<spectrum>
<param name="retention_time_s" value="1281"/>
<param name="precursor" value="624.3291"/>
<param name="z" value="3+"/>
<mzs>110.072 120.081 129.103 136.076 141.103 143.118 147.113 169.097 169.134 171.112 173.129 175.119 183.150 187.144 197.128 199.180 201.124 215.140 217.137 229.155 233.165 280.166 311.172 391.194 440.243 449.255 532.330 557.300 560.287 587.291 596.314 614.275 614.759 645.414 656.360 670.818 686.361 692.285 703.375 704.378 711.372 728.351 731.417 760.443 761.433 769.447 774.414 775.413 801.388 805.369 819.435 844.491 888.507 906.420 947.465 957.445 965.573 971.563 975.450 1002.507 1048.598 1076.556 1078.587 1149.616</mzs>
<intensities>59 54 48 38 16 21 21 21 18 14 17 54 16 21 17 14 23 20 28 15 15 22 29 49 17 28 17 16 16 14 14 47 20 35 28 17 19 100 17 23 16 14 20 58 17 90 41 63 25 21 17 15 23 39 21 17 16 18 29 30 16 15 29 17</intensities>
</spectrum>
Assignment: KGEEIVLPVTIGEDTRD
P(correct): 90%
Formula: C80H135N21O30
Precursor mass error: -1.5 ppm
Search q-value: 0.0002
Protein match: Serine endoprotease DegS (VC_0565, Q9KUF6)
Location: 336-352
Precursor neutral mass: 1869.965 Da
Order taken from the database: K1-I5, P8-V9, G12-D14, T15-D17
Ions assigned:
391.194,y3
692.285,y6
805.369,y7
906.420,y8
557.300,b5
656.360,b6
769.447,b7
965.573,b9
169.097,b2-NH3
1048.598,b10-H2O

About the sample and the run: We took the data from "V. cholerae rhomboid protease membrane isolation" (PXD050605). The sample was taken from Vibrio cholerae O1 biovar El Tor str. N16961. Conditions of this sample: strain: N16961; material: membrane fraction; fraction: gel band 10. Cleavage enzyme: trypsin. MS instrument: Orbitrap Fusion Lumos.